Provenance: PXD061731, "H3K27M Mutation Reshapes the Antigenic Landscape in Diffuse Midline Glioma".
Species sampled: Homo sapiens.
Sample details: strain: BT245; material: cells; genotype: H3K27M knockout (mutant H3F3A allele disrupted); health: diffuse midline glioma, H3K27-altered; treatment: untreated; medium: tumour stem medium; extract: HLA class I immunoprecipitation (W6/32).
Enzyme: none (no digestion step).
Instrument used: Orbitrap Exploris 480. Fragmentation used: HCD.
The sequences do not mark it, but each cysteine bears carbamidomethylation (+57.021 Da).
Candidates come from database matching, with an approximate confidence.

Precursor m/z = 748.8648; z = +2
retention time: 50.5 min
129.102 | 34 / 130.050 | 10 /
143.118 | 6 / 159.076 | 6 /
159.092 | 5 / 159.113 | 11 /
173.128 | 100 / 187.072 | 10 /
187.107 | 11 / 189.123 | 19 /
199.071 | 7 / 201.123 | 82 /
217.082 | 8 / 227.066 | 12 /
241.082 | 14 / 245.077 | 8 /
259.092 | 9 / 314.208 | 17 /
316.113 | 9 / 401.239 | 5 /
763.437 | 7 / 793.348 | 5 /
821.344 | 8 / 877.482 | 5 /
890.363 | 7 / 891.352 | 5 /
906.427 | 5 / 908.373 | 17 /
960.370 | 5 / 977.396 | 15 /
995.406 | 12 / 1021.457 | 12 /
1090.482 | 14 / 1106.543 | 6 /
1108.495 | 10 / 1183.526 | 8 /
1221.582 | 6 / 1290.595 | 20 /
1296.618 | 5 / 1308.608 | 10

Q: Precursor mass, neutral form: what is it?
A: It is 1495.715 Da, since (m/z − 1.00728) × 2 gives that value.

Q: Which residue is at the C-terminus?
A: It is alanine (A).

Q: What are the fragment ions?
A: y2 +VA 189.123 | y11 1183.526 | y12 +L 1296.618 | b2 +SL 201.123 | b3 +L 314.208 | b4 +S 401.239 | b7 +SKF 763.437 | b8 +N 877.482 | b10 +ND 1106.543 | b11 +D 1221.582 | b12 +S 1308.608 | b12-H2O 1290.595 | a2 173.128 | SV-CO internal 159.113 | SV internal 187.107

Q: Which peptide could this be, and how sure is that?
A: {"SLLSSKFNNDDSVA": 0.99}

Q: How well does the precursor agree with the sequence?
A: Taking 748.8650 as the calculated m/z, the error equals -0.3 ppm.

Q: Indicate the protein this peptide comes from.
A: V-type proton ATPase 116 kDa subunit a 2 (ATP6V0A2, Q9Y487), residues 843 to 856.